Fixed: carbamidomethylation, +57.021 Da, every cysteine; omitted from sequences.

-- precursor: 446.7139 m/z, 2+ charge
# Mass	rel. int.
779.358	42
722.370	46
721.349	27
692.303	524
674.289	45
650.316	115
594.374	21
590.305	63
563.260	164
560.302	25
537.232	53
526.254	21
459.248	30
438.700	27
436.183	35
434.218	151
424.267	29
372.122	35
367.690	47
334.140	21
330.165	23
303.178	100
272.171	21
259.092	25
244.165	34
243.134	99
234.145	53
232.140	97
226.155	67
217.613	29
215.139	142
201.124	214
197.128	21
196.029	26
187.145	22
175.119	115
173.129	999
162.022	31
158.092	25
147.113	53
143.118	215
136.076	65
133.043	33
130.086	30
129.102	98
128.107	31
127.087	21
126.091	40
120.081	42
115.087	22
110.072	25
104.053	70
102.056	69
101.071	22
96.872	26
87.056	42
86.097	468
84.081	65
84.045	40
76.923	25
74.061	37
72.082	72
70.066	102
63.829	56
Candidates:
#1 SIEEMAGR (0.99)
Formula: C35H61N11O14S
Monoisotopic mass: 891.4120 Da
Mass error: +1.4 ppm
Matched intensity: 63%
Cleavages seen: 6 of 7
Precursor neutral mass: 891.413 Da
Residues the ladder does not order: S1-I2
Fragment assignments: 84.05 = immonium E-H2O; 86.10 = immonium L/I; 102.06 = immonium E; 104.05 = immonium M; 158.09 = y1-NH3; 173.13 = a2; 175.12 = y1; 201.12 = b2; 215.14 = int IE-CO; 217.61 = y4^2+; 232.14 = y2; 243.13 = int IE; 259.09 = int EE; 303.18 = y3; 330.17 = b3; 434.22 = y4; 563.26 = y5; 674.29 = y6-H2O; 692.30 = y6

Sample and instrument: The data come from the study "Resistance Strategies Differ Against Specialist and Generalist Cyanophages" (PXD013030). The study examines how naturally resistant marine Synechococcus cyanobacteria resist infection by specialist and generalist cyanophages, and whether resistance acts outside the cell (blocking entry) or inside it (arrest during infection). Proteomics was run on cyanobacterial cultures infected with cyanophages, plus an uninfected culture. Recorded for this sample: organism: Synechococcus; treatment: cyanophage infection. The proteins were cleaved with trypsin. Which instrument and fragmentation? Q Exactive and HCD.